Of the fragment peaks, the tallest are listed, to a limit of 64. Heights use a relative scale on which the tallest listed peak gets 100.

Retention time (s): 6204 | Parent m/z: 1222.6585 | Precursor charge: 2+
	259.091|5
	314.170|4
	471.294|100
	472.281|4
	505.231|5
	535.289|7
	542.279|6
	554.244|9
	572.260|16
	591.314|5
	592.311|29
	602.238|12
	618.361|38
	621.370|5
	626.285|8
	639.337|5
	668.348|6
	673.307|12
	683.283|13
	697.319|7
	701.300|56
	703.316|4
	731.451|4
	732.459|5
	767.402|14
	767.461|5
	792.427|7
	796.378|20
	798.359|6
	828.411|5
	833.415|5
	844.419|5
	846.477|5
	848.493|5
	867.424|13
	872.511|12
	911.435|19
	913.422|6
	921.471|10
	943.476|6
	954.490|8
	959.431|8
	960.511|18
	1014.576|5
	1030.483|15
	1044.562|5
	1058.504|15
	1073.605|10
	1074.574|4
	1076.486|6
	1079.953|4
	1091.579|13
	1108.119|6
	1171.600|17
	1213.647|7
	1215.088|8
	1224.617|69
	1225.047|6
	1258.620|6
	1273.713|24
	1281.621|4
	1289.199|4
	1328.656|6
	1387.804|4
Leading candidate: LVDEDEPLFISLINDLFPNIK 0.99
Mods: none
Theoretical neutral mass: 2443.2886 Da
Precursor error: +5.6 ppm
Bond coverage: 13 of 20
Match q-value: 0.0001
Observed mass: 2443.302 Da
Explained peaks:
y_4	471.294
b_5-H2O	554.244
b_5	572.260
y_5	618.361
a_6	673.307
b_6-H2O	683.283
b_6	701.300
y_6	731.451
b_7	798.359
y_7	846.477
y_15^2	872.511
b_8	911.435
y_8-NH3	943.476
y_8	960.511
b_9	1058.504
y_9	1073.605
b_10	1171.600
precursor-H2O^2	1213.647
b_11	1258.620
y_11	1273.713

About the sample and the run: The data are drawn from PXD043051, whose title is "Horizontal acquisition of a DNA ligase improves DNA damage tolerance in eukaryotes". Derived from Adineta vaga. Recorded for this sample: material: whole animal soluble protein extract. The proteins had been digested by trypsin. Tandem mass spectra were obtained on timsTOF Pro.